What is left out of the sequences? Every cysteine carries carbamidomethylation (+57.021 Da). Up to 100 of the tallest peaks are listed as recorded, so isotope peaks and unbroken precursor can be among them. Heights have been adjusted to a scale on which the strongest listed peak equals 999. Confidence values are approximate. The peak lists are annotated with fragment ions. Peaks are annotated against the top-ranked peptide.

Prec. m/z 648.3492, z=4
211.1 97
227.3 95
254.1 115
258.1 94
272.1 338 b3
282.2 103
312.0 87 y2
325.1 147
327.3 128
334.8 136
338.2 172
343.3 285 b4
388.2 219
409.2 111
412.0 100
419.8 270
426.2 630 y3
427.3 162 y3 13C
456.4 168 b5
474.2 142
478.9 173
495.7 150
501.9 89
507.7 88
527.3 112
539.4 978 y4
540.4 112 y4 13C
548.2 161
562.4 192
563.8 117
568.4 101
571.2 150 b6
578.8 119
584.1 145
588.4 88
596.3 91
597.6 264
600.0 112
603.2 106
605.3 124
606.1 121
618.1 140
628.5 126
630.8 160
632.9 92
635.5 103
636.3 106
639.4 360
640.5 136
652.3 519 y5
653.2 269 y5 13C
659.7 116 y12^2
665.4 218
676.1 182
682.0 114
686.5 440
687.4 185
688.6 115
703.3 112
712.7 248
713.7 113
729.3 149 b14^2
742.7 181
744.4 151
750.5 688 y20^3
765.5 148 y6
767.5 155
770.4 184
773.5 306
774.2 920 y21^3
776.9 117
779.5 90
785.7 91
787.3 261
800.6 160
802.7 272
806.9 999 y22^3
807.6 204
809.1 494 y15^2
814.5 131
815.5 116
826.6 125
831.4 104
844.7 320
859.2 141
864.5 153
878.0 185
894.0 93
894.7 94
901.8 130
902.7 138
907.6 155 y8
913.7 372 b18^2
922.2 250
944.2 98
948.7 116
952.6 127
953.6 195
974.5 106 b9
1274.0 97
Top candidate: TAVALDEHHPSDPSILAALLLNHR (confidence 0.99)
Modifications: none | Cleavages seen: 14 of 23 | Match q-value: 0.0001 | Measured neutral mass: 2589.368 Da | Order taken from the database: T1-A2, E7-H9, P10-D12, P13-S14, H23-R24

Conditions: The sample was obtained from Cutibacterium granulosum DSM 20700. Digestion was done with trypsin. MS instrument: Orbitrap Fusion Lumos | fragmentation: CID. Fragment m/z values are accurate only to about 0.5.